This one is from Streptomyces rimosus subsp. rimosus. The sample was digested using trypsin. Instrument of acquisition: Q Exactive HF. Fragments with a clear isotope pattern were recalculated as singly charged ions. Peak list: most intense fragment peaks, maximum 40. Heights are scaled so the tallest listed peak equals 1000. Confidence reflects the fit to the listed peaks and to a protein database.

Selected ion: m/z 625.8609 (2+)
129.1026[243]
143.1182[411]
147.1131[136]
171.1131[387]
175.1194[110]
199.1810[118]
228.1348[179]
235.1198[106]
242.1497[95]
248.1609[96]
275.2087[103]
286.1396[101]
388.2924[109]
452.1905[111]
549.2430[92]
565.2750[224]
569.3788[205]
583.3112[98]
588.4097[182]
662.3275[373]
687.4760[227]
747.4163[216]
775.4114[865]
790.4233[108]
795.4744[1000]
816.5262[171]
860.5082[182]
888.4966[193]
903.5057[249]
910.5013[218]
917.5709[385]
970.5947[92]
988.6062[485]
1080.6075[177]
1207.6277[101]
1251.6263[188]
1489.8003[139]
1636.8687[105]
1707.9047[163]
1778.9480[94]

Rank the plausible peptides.
AVGLDPEPLIAR
P(correct): 99%
Could also be: none

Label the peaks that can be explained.
175.1194 (y1) | 569.3788 (y5) | 795.4744 (y7) | 910.5013 (y8) | 1080.6075 (y10) | 171.1131 (b2) | 228.1348 (b3) | 143.1182 (a2) | 286.1396 (internal GLD)

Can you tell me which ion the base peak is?
m/z 795.4744 represents y7, namely the last 7 residues (PEPLIAR), charge 1+.